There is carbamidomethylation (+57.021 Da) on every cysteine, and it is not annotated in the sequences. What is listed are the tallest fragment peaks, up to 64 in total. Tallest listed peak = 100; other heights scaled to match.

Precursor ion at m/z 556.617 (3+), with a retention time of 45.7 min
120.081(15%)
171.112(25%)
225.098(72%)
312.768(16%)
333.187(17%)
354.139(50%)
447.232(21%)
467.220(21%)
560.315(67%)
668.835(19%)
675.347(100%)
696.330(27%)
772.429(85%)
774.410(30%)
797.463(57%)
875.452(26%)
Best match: SHEIAGTPTVDINGTR, 99%
Molecular formula: C69H114N22O26
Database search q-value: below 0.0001
Measured neutral mass: 1666.829 Da
Marked peaks: y3 at 333.19, y4 at 447.23, y5 at 560.32, y6 at 675.35, y7 at 774.41, y8 at 875.45, b2 at 225.10, b3 at 354.14, b4 at 467.22, b7 at 696.33

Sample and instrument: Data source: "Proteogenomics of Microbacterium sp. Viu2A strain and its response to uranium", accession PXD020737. Species of origin: Microbacterium sp. Enzyme used for proteolysis: trypsin. Spectrometer: Q Exactive HF.